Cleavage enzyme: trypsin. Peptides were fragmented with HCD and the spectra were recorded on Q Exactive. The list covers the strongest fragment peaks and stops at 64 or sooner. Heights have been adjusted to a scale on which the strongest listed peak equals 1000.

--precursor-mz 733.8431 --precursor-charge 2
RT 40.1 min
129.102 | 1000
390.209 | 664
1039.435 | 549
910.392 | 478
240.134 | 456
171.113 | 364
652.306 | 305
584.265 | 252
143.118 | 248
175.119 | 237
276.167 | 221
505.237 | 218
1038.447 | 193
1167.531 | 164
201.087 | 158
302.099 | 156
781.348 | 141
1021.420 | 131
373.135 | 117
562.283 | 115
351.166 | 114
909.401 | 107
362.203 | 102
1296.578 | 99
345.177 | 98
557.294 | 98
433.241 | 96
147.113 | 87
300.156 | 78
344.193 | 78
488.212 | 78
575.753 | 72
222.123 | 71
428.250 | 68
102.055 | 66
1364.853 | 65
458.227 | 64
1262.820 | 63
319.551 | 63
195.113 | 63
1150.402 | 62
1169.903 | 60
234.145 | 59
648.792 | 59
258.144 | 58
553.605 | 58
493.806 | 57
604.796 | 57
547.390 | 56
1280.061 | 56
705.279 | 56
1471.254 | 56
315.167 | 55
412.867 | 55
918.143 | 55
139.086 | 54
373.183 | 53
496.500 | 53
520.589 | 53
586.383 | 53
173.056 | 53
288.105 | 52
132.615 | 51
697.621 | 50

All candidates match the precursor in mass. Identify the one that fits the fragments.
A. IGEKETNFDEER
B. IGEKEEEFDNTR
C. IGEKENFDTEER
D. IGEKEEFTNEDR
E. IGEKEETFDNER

B. Matches among the b and y ions: 11 for A, 16 for B, 11 for C, 12 for D and 12 for E.

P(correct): 99%
Fragment annotation: 175.119 y1 | 276.167 y2 | 390.209 y3 | 505.237 y4 | 652.306 y5 | 781.348 y6 | 910.392 y7 | 1039.435 y8 | 1167.531 y9 | 584.265 y9^2 | 1296.578 y10 | 648.792 y10^2 | 171.113 b2 | 300.156 b3 | 428.250 b4 | 557.294 b5 | 373.183 y3-NH3 | 488.212 y4-NH3 | 1021.420 y8-H2O | 575.753 y9-NH3^2 | 143.118 a2 | 240.134 int(EK-H2O) | 258.144 int(EK) | 315.167 int(GEK) | 102.055 E immonium